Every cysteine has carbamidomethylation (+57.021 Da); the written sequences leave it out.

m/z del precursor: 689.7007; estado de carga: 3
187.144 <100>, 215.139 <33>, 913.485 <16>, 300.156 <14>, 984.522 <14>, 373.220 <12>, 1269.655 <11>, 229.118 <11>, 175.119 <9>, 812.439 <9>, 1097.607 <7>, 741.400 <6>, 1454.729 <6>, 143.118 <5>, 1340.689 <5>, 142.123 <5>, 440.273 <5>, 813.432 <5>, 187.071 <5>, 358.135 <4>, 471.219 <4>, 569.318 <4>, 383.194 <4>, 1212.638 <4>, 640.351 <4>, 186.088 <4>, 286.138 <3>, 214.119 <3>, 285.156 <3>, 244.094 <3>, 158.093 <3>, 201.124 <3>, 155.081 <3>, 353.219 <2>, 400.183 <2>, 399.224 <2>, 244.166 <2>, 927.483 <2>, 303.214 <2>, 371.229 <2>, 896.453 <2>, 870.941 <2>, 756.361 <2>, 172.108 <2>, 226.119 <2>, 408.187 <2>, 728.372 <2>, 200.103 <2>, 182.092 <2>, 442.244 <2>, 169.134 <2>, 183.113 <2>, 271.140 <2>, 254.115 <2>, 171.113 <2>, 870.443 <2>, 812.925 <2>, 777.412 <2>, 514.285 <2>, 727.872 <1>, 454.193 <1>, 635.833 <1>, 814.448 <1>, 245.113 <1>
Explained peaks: 175.119 -> y1, 303.214 -> y2, 440.273 -> y3, 569.318 -> y4, 640.351 -> y5, 741.400 -> y6, 812.439 -> y7, 913.485 -> y8, 984.522 -> y9, 1097.607 -> y10, 1212.638 -> y11, 1269.655 -> y12, 1340.689 -> y13, 1454.729 -> y14, 727.872 -> y14++, 777.412 -> y15++, 812.925 -> y16++, 870.443 -> y17++, 215.139 -> b2, 514.285 -> b5, 158.093 -> y1-NH3, 896.453 -> y8-NH3, 187.144 -> a2, 143.118 -> int(AV-CO), 171.113 -> int(AV), 186.088 -> int(NA), 187.071 -> int(DA), 201.124 -> int(ID-CO), 214.119 -> int(VN), 229.118 -> int(ID), 244.094 -> int(AGD), 285.156 -> int(AVN), 286.138 -> int(DAV), 300.156 -> int(IDA), 358.135 -> int(NAGD), 399.224 -> int(IDAV), 400.183 -> int(DAVN), 728.372 -> y14++ isotope, 870.941 -> y17++ isotope
Assignment: TIIDAVNAGDLATATAEHKR - near certain
Modified residues: none
Formula: C87H147N27O31
Calculated monoisotopic mass: 2066.0756 Da
Mass error: +2.2 ppm
Backbone bonds with an ion: 18 of 19
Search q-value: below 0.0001
Residues whose order the peaks leave open: T1-I2

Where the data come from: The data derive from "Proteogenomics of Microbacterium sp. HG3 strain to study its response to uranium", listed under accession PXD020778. The sample was sourced from Microbacterium sp. The sample: strain: HG3. Digestion enzyme: trypsin. Spectrometer: Q Exactive HF.